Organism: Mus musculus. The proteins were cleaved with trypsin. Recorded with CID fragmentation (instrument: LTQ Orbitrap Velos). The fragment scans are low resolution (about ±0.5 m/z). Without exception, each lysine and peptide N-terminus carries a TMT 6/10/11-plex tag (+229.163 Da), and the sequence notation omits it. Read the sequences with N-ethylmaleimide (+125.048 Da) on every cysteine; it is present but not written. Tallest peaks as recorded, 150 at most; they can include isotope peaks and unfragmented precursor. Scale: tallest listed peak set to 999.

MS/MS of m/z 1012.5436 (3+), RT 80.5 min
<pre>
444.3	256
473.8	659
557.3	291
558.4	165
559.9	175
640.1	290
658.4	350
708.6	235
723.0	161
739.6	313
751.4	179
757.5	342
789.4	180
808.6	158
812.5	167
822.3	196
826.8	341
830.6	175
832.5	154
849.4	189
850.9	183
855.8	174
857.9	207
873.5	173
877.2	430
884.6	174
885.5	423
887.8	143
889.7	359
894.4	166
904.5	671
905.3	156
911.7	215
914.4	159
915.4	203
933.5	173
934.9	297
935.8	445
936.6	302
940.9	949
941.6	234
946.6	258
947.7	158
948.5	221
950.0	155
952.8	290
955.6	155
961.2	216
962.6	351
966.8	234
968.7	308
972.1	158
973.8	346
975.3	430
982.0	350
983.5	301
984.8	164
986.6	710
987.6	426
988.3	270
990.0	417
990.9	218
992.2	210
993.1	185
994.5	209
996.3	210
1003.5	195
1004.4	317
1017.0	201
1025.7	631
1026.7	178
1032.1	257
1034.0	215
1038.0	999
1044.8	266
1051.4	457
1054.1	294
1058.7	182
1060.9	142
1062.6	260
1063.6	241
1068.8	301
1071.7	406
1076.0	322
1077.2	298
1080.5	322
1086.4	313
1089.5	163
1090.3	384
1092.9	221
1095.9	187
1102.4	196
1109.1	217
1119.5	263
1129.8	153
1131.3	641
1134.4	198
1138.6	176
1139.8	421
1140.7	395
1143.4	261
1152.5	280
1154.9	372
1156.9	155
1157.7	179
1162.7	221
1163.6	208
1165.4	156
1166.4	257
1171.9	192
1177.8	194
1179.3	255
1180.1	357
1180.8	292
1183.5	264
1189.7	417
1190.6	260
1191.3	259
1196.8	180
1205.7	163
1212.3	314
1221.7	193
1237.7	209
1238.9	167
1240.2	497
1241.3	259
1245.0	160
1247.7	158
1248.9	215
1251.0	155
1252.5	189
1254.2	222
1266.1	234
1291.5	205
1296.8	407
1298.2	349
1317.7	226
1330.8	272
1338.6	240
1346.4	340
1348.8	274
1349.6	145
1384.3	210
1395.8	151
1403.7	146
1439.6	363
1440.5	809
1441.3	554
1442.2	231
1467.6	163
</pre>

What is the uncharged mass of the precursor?
First m/z − 1.00728, then × 3: 3034.609 Da.

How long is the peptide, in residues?
23 residues in total.

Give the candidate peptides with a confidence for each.
DVITVQTPAFAESVTEGDVRWEK 99%

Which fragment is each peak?
986.6: b7
1025.7: y16^2
1240.2: y20^2
987.6: b7 13C
885.5: b6
1189.7: y19^2
1296.8: y21^2
658.4: b4
757.5: b5
1346.4: y22^2
1076.0: y17^2
557.3: b3
1348.8: y9
1330.8: b22^2 or y9-H2O
988.3: b17^2
946.6: y5
444.3: b2
1266.1: b21^2
751.4: b12^2
1247.7: y8
947.7: y5 13C
832.5: y12^2
1349.6: y9 13C